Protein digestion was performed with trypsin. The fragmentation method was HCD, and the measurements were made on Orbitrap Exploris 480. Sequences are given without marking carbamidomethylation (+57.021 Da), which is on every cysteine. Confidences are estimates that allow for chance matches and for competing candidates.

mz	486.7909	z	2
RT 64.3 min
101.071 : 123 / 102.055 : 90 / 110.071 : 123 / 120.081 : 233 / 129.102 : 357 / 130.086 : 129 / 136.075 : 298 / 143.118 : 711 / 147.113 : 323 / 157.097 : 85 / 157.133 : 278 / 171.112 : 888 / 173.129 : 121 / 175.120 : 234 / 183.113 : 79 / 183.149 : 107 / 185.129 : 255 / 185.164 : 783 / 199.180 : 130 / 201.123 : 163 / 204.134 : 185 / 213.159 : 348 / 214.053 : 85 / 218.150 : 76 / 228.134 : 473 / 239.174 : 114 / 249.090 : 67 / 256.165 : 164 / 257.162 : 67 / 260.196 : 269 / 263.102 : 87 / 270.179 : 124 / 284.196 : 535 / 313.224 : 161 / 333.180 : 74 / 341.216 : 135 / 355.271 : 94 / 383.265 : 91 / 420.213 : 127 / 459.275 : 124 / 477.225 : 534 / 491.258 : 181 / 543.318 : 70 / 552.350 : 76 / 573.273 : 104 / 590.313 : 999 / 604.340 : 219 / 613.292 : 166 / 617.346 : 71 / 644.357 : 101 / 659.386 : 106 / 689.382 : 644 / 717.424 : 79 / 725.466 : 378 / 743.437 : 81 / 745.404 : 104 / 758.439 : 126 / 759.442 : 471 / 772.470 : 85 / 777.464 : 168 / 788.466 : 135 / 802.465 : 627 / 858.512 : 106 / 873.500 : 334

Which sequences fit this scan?
VALVLGSEGK
Certainty: very strong, 99%

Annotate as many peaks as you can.
m/z 102.055: imm E
m/z 129.102: y1-H2O
m/z 130.086: y1-NH3
m/z 143.118: a2
m/z 147.113: y1
m/z 157.133: AL-CO internal
m/z 171.112: b2
m/z 185.129: AL internal
m/z 185.164: LV-CO internal
m/z 204.134: y2
m/z 213.159: LV internal
m/z 270.179: VLG internal
m/z 284.196: b3
m/z 333.180: y3
m/z 355.271: a4
m/z 383.265: b4
m/z 477.225: y5
m/z 590.313: y6
m/z 689.382: y7
m/z 802.465: y8
m/z 873.500: y9

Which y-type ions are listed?
y1, y2, y3, y5, y6, y7, y8 and y9.

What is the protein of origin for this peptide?
23S rRNA (Guanosine-2'-O-)-methyltransferase RlmB (rlmB, Q1MIF9, Rhizobium johnstonii), residues 243 to 252; it is shared, with other genes numbering 9.

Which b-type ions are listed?
b2, b3 and b4.

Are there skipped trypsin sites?
Count: 0.